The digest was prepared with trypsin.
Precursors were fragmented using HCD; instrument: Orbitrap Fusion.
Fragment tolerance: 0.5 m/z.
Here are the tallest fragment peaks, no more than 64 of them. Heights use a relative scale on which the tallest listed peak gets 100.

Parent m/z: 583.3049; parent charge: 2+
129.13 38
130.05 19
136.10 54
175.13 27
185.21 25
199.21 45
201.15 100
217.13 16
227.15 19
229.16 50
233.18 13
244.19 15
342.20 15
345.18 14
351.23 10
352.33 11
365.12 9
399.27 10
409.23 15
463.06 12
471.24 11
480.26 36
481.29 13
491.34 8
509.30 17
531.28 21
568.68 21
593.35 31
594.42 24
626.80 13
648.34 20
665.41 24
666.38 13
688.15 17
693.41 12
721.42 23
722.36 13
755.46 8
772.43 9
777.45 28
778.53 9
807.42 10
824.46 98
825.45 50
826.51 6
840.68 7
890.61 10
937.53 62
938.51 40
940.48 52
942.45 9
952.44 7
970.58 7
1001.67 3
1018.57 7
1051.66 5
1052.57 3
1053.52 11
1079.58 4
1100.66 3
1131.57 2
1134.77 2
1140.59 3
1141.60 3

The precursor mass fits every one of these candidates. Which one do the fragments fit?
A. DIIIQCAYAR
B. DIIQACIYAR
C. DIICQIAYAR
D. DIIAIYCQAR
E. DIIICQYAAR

DIICQIAYAR (C).

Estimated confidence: 0.99
Ions assigned:
175.13  y1
409.23  y3
480.26  y4
593.35  y5
721.42  y6
824.46  y7
937.53  y8
229.16  b2
342.20  b3
807.42  y7-NH3
201.15  a2
136.10  Y immonium
481.29  y4 13C
722.36  y6 13C
825.45  y7 13C
938.51  y8 13C